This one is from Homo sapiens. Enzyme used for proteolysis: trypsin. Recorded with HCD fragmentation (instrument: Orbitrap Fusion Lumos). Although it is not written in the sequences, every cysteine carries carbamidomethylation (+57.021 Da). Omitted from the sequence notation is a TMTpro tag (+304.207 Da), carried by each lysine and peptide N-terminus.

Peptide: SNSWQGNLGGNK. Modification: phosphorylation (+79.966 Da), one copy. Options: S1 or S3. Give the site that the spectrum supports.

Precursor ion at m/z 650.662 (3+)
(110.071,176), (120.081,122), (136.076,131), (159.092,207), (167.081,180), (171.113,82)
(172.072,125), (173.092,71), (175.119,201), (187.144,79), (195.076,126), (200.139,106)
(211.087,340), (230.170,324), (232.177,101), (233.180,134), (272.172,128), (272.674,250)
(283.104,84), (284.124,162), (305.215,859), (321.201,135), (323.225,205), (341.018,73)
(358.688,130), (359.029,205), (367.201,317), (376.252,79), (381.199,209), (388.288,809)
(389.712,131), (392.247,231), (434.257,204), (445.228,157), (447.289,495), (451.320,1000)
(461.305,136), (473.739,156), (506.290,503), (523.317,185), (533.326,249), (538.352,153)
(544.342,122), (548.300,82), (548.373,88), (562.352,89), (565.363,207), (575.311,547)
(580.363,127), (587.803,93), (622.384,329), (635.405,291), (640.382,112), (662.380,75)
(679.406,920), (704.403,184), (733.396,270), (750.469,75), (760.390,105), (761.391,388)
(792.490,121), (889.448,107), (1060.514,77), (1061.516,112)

Site = S3; peptide = SNS(+79.97)WQGNLGGNK. Putting the modification on S3 matches b_1 at 392.247 and b_2 at 506.290; putting it on S1 does not.

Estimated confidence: high
Labelled peaks:
y_1 +K: 451.320
y_2 +N: 565.363
y_3 +G: 622.384
y_4 +G: 679.406
y_5 +L: 792.490
b_1 +S: 392.247
b_2 +N: 506.290
y_4-17: 662.380
b_3-98: 575.311
b_4-98: 761.391
b_5-98: 889.448
b_7-98: 1060.514
imm W: 159.092
tag ion: 305.215